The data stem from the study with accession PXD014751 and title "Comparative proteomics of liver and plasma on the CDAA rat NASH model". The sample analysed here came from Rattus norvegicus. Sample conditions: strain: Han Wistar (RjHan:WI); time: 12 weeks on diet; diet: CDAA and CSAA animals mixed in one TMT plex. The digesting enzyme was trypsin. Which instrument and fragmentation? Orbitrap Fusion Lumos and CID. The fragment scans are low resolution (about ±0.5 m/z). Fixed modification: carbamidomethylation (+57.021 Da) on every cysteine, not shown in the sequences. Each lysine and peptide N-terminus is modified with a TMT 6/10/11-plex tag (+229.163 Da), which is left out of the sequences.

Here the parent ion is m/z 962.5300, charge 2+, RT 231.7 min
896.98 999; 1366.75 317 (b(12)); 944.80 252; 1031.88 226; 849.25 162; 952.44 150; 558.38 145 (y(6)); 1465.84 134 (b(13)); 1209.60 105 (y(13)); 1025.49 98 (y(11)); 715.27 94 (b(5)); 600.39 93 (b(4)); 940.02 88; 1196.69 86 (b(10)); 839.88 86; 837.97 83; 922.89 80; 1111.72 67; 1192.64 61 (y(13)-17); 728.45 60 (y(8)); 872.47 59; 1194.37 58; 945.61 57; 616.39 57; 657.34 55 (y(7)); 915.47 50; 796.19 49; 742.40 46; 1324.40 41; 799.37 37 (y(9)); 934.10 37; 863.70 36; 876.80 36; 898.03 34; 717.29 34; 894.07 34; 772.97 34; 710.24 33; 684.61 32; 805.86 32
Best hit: GSILDPSPEAAVVGGNVL
Match probability: 0.90
Molecular formula: C82[13C]4H143N20[15N]O28; Theoretical neutral mass: 1923.0516 Da; Precursor mass error: -3.2 ppm; Intensity explained: 30%; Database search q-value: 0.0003; Protein: 5-oxoprolinase (Oplah, P97608); Order taken from the database: G1-L4, P6-S7, P8-E9, G14-L18